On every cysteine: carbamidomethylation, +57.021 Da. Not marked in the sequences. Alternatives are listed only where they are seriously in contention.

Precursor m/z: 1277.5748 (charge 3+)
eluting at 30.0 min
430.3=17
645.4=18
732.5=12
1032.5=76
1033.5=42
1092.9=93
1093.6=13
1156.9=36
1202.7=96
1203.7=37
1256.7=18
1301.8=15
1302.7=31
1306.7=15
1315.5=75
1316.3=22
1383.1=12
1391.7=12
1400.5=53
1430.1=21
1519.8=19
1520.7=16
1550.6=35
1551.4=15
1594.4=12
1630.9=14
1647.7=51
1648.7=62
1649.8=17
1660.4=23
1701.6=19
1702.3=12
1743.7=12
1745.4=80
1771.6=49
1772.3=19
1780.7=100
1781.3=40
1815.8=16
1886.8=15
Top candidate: NSGSPAGSEDASTDGGEQPAAADEQSLVGITQASSQSAPR - 90%
PTMs: none
Chemical formula: C152H244N48O68
Monoisotopic mass: 3829.7111 Da
Mass error: -2.2 ppm
Intensity explained: 76%
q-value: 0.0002
Protein match: Protein translocase subunit SecF (secF, P9WGN9)
Location: 371-410
Fragment assignments: 430.3 is y4, 645.4 is y6, 732.5 is y7, 1032.5 is y10, 1202.7 is y12, 1301.8 is y13, 1092.9 is y22++, 1156.9 is y23++, 1430.1 is y29++, 1630.9 is y33++, 1743.7 is y36++, 1519.8 is b17, 1647.7 is b18, 1815.8 is b20, 1886.8 is b21, 1400.5 is b30++, 1550.6 is b33++, 1701.6 is b36++, 1780.7 is b38++, 1256.7 is b27-H2O++, 1771.6 is b38-H2O++, 1315.5 is b28++ or b15-H2O, 1033.5 is y10 13C, 1203.7 is y12 13C, 1520.7 is b17 13C, 1648.7 is b18 13C

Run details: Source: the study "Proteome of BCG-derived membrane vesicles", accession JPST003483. This one is from Mycobacterium tuberculosis variant bovis BCG. Sample details: strain: BCG; material: membrane vesicles; extract: SDS-PAGE in-gel tryptic digest. The digestion used trypsin. Acquisition instrument: LTQ Orbitrap Velos Pro. MS2 resolution: low (0.5 m/z tolerance).